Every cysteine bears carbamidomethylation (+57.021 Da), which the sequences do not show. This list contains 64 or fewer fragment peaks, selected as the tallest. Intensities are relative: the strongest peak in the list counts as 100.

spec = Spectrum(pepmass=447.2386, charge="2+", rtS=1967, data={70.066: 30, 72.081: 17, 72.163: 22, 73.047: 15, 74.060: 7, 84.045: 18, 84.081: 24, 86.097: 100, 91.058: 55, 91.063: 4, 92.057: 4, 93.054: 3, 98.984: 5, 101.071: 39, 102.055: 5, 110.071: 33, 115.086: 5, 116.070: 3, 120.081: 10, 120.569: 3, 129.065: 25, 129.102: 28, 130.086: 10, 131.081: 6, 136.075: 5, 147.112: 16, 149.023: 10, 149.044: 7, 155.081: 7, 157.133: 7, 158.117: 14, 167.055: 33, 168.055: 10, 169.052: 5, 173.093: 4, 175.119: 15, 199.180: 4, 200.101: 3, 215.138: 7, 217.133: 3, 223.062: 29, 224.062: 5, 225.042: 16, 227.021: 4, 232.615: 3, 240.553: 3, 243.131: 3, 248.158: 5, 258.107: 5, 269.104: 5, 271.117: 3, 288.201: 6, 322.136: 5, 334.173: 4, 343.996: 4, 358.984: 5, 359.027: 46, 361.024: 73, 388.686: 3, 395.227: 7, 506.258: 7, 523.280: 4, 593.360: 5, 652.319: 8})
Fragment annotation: 74.060 (T immonium), 84.045 (E-18 immonium), 84.081 (K-17 immonium), 86.097 (L/I immonium), 101.071 (a2), 102.055 (E immonium), 120.081 (F immonium), 129.065 (b2), 129.102 (y1-18), 130.086 (y1-17), 147.112 (y1), 248.158 (y2), 395.227 (y3), 506.258 (y4-17), 523.280 (y4), 652.319 (y5)
Best hit: GALEQFTK, probability 99%
Monoisotopic mass: 892.4654 Da; Error: -3.1 ppm; Intensity explained: 35%; Cleavages seen: 6 of 7; Residues whose order the peaks leave open: G1-A2

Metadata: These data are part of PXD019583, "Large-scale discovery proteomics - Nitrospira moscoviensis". Material from Nitrospira moscoviensis was analysed. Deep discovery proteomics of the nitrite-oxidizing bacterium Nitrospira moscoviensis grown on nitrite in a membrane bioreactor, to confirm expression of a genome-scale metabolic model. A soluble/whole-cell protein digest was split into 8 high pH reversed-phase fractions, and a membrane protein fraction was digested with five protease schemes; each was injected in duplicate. The proteins were cleaved with trypsin. MS/MS acquired on Q Exactive.